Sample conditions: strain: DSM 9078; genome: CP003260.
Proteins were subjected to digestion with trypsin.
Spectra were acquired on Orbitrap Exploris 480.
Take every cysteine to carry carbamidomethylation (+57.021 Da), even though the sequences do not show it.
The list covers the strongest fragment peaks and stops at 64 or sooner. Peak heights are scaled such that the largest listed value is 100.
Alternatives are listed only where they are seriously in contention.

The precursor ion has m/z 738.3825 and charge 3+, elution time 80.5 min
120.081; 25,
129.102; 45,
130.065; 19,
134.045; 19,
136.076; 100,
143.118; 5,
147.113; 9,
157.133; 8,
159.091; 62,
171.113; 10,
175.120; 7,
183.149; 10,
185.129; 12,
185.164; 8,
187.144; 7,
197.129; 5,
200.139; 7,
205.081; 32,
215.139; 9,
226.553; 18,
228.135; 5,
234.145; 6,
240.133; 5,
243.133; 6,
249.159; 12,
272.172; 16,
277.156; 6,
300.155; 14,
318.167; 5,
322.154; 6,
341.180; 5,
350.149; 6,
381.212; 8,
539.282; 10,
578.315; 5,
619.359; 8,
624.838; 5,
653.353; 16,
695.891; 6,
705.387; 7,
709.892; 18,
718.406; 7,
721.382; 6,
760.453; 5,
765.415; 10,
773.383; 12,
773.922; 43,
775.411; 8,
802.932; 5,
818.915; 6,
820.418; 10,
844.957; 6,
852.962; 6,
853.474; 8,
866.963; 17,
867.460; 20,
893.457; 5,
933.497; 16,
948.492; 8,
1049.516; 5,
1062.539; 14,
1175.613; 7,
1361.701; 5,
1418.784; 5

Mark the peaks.
- 120.081: b2-H2O++
- 134.045: y1
- 136.076: Imm-Y
- 143.118: int(IG-CO)
- 157.133: int(IA-CO)
- 159.091: Imm-W
- 171.113: int(IG)
- 185.129: int(IA)
- 205.081: y2
- 240.133: b2-NH3
- 249.159: int(YI-CO)
- 277.156: int(YI)
- 300.155: y3-H2O
- 318.167: y3
- 322.154: int(WY-CO)
- 350.149: int(WY)
- 619.359: b5
- 624.838: b11++
- 653.353: b12++
- 709.892: b13++
- 765.415: b14-NH3++
- 773.922: b14++
- 866.963: b15++
- 867.460: b15++ 13C
- 948.492: b16++
- 1418.784: b13

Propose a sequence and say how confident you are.
KQFSKPIGSFQGIQWYIAD (prob. 99%)

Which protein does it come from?
Acyl-CoA dehydrogenase (Ferpe_1160, H9UCL6), residues 269 to 287.

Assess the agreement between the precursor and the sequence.
Calc. m/z 738.3845, error -2.7 ppm.

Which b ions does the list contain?
b5, b11, b12, b13, b14, b15 and b16.